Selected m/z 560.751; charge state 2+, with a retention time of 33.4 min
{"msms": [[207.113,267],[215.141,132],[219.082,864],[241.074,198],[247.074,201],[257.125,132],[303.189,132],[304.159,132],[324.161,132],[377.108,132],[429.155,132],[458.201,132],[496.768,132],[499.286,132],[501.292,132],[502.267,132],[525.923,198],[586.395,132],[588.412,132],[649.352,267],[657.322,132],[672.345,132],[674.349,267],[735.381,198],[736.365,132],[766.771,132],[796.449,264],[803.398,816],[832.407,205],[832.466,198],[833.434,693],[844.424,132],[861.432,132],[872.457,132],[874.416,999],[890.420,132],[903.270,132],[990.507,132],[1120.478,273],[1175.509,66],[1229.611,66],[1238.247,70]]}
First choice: DMAEQELER 98%
Modified residues: none | Formula: C44H73N13O19S | Calculated mass: 1119.4866 Da | Intensity explained: 37% | Bonds covered: 4 of 8
Ions assigned: 304.159 -> y(2), 674.349 -> y(5), 803.398 -> y(6), 874.416 -> y(7), 247.074 -> b(2), 657.322 -> y(5)-NH3, 219.082 -> a(2)

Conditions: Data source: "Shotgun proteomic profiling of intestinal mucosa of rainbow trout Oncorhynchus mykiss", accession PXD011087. Sample source (organism): Oncorhynchus mykiss. Recorded for this sample: material: posterior intestinal mucosa; treatment: Yersinia ruckeri biotype 1 (CSF007-82) bath exposure; time: 3 days post exposure; extract: FASP tryptic digest. Digested with trypsin. Measured on TripleTOF 5600.